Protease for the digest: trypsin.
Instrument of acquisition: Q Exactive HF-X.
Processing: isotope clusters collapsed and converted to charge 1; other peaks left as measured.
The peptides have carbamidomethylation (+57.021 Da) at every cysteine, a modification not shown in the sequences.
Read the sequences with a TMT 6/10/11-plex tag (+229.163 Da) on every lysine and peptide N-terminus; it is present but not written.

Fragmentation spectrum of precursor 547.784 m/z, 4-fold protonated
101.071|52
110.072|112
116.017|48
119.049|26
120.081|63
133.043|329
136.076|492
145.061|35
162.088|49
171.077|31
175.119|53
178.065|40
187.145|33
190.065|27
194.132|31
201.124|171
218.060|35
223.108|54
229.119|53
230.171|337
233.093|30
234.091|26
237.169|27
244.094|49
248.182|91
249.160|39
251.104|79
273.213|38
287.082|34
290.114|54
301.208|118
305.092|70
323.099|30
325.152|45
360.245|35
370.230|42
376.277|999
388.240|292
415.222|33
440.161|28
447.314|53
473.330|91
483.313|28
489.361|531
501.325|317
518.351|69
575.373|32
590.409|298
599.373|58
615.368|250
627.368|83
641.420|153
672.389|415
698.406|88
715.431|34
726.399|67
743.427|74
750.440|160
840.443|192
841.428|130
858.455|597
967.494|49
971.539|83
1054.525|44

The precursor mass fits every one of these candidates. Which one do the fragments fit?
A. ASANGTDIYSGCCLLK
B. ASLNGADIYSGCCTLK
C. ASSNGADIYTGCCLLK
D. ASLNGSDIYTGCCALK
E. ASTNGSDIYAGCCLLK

Best fit: B

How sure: almost certain, 99%
Ion assignments: [(376.277, "y1"), (489.361, "y2"), (590.409, "y3"), (750.440, "y4"), (967.494, "y6"), (1054.525, "y7"), (301.208, "b1"), (388.240, "b2"), (501.325, "b3"), (615.368, "b4"), (672.389, "b5"), (743.427, "b6"), (858.455, "b7"), (971.539, "b8"), (370.230, "b2-H2O"), (483.313, "b3-H2O"), (726.399, "b6-NH3"), (840.443, "b7-H2O"), (841.428, "b7-NH3"), (273.213, "a1"), (360.245, "a2"), (473.330, "a3"), (715.431, "a6"), (145.061, "internal-SG"), (190.065, "internal-GC-CO"), (201.124, "internal-SL"), (218.060, "internal-GC"), (223.108, "internal-YS-CO"), (229.119, "internal-DI"), (233.093, "internal-YS-H2O"), (244.094, "internal-GAD"), (251.104, "internal-YS"), (287.082, "internal-SGC-H2O"), (305.092, "internal-SGC"), (133.043, "imm C(cam)"), (136.076, "imm Y"), (230.171, "tag ion")]